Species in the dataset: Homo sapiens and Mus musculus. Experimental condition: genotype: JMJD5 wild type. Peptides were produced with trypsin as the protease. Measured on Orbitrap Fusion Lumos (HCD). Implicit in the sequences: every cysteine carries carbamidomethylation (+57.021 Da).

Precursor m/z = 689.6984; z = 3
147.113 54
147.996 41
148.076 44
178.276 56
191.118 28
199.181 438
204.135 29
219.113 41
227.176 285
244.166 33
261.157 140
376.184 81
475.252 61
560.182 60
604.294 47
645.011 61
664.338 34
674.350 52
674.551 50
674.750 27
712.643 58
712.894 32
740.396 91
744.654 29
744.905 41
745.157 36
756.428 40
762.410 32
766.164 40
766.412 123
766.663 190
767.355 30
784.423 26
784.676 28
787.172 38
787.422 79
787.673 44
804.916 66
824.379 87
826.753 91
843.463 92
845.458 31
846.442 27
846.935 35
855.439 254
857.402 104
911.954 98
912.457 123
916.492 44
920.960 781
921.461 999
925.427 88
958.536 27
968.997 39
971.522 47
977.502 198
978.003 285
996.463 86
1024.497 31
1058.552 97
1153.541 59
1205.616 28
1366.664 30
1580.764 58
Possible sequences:
* ILMTELRTLATGYEVDGGK - very strong, 99%
Molecular formula: C90H151N23O30S; Calculated monoisotopic mass: 2066.0718 Da; Precursor mass error: +0.8 ppm; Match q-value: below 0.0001; Neutral mass: 2066.073 Da; Residues the ladder does not order: L6-T8
Fragment matches:
147.11 → y1
199.18 → a2
204.14 → y2
227.18 → b2
261.16 → y3
376.18 → y4
475.25 → y5
604.29 → y6
740.40 → y14 2+
767.36 → y7
804.92 → y15 2+
824.38 → y8
846.94 → y16-NH3 2+
855.44 → y16 2+
911.95 → y17-H2O 2+
912.46 → y17-H2O 2+ 13C
920.96 → y17 2+
921.46 → y17 2+ 13C
925.43 → y9
958.54 → b8
969.00 → y18-NH3 2+
977.50 → y18 2+
978.00 → y18 2+ 13C
996.46 → y10